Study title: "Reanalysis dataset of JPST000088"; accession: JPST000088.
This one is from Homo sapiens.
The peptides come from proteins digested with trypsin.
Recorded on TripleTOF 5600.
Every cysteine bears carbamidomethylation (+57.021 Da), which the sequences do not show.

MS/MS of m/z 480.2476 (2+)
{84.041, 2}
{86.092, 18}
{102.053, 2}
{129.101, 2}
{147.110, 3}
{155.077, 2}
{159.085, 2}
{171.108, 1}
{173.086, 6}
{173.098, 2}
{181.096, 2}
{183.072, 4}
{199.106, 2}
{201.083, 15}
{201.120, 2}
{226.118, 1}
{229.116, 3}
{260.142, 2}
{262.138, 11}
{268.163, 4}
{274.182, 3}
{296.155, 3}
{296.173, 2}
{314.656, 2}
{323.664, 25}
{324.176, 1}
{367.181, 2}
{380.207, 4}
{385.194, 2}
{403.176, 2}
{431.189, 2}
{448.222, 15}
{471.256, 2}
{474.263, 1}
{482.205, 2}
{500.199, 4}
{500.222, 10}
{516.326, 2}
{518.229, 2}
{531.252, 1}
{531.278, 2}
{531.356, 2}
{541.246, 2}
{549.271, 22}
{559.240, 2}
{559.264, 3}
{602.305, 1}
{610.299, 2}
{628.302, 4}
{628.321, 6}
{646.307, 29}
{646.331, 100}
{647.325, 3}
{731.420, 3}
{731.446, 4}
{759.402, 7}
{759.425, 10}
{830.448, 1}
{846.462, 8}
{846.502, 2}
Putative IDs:
1) EALPTWDK (prob. 0.99)
Molecular formula: C44H66N10O14; Calculated monoisotopic mass: 958.4760 Da; Error: +4.8 ppm; Explained intensity: 52%; Precursor neutral mass: 958.481 Da
Annotated peaks: 102.053 -> a1; 147.110 -> y1; 262.138 -> y2; 296.155 -> b3-H2O; 314.656 -> y5-H2O++; 323.664 -> y5++; 380.207 -> y6++; 431.189 -> y3-NH3; 448.222 -> y3; 531.252 -> y4-H2O; 549.271 -> y4; 628.302 -> y5-H2O; 646.331 -> y5; 759.402 -> y6; 830.448 -> y7